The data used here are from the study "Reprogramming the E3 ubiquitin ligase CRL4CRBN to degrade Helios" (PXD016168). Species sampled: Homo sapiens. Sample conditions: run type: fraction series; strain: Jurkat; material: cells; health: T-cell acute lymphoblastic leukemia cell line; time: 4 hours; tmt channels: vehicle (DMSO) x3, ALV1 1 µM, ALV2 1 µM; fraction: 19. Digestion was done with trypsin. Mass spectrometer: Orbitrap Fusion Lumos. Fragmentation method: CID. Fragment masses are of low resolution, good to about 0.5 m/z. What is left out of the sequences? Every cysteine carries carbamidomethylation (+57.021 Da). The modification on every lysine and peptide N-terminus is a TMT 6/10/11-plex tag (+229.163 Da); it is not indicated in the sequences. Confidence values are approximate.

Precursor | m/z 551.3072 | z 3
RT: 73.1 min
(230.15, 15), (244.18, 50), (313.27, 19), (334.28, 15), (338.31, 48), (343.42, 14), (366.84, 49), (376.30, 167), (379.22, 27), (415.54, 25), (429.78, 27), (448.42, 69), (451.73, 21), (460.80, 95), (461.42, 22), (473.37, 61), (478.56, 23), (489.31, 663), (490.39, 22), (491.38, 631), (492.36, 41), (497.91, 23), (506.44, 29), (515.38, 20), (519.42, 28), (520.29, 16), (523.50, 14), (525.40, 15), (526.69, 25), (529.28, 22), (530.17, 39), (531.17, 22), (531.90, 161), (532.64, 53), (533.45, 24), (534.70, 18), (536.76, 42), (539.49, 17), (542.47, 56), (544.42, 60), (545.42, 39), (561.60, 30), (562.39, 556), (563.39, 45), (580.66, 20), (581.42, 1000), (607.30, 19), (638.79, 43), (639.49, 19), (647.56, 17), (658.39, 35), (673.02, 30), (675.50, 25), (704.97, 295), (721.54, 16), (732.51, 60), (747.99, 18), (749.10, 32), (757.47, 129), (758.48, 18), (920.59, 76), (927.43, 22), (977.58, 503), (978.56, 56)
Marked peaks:
376.30  y1
491.38  y2
562.39  y3
675.50  y4
338.31  y4^2
732.51  y5
366.84  y5^2
448.42  y6^2
497.91  y7^2
529.28  b3
658.39  b4
757.47  b5
379.22  b5^2
920.59  b6
460.80  b6^2
977.58  b7
489.31  b7^2
581.42  b9^2
473.37  y2-H2O
544.42  y3-H2O
492.36  y2+i
563.39  y3+i
758.48  b5+i
978.56  b7+i
Hits:
#1 NNAEVYGIADK, probability 99%
Precursor mass error: +0.9 ppm
Protein match: Trimethylguanosine synthase (TGS1, Q96RS0)
Residues: 730-740
Precursor neutral mass: 1650.900 Da
Order taken from the database: N1-A3